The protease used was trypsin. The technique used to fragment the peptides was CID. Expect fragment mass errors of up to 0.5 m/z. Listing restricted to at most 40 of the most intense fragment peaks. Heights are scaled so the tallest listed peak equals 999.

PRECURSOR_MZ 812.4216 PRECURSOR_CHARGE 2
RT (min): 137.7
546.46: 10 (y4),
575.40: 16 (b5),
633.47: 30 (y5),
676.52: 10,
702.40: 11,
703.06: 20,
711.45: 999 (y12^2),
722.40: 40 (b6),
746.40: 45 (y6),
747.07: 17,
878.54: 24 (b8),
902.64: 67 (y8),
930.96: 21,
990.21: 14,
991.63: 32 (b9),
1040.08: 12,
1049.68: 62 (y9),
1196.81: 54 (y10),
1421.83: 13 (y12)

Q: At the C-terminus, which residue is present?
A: K (lysine).

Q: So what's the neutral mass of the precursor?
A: 1622.829 Da, from (m/z − 1.00728) × 2.

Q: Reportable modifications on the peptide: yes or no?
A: Reportable modification: yes; a heavy SILAC label on K14.

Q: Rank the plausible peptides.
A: MAPQFFGVISDYLK[+8.0142]
Reliability: 0.99

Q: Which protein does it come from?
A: Glucose-6-phosphate 1-dehydrogenase (zwf, A0A0H3KGM7), residues 122 to 135.

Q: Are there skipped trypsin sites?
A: Count: 0.